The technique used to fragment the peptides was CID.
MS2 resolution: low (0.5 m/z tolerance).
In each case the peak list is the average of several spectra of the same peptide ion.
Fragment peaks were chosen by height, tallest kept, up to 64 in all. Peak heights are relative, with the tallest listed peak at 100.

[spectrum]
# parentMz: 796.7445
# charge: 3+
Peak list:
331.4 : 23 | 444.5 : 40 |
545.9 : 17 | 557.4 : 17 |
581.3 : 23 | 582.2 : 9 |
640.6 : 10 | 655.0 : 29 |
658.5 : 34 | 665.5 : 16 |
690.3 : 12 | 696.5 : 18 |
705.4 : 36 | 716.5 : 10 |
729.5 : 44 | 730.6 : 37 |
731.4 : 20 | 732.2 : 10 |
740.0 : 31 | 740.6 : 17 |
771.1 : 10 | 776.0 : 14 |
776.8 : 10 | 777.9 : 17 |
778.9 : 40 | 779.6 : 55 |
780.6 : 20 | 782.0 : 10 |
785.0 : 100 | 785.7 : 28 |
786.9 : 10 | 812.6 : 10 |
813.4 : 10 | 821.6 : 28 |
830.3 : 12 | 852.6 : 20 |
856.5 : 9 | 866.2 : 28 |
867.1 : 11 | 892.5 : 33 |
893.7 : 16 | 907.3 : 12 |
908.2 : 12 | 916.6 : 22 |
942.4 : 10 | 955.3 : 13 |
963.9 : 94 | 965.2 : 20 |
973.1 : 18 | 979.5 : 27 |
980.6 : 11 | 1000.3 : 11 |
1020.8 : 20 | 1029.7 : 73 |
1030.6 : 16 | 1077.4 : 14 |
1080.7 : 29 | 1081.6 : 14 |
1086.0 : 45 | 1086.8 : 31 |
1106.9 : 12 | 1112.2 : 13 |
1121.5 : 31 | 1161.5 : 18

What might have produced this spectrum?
{"QLMDNEVLM(ox)AFTSYATIILAK": 0.95}

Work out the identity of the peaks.
  331.4 y3
  444.5 y4
  557.4 y5
  658.5 y6
  729.5 y7
  892.5 y8
  979.5 y9
  1080.7 y10
  1161.5 b10
  581.3 b10^2
  655.0 b11^2
  705.4 b12^2
  866.2 b15^2
  916.6 b16^2
  973.1 b17^2
  1029.7 b18^2
  1086.0 b19^2
  1121.5 b20^2
  696.5 b12-18^2
  740.0 b13-18^2
  963.9 b17-18^2
  830.3 b7 or b14^2
  980.6 y9 13C
  1081.6 y10 13C

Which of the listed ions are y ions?
y3, y4, y5, y6, y7, y8, y9 and y10.

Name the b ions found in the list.
b10, b11, b12, b15, b16, b17, b18, b19 and b20.

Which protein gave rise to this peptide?
Microsomal glutathione S-transferase 1 (Mgst1, P08011), residues 6 to 26.

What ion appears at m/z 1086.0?
m/z 1086.0 is identified as b19^2, representing the first 19 residues (QLMDNEVLMAFTSYATIIL), charge 2+.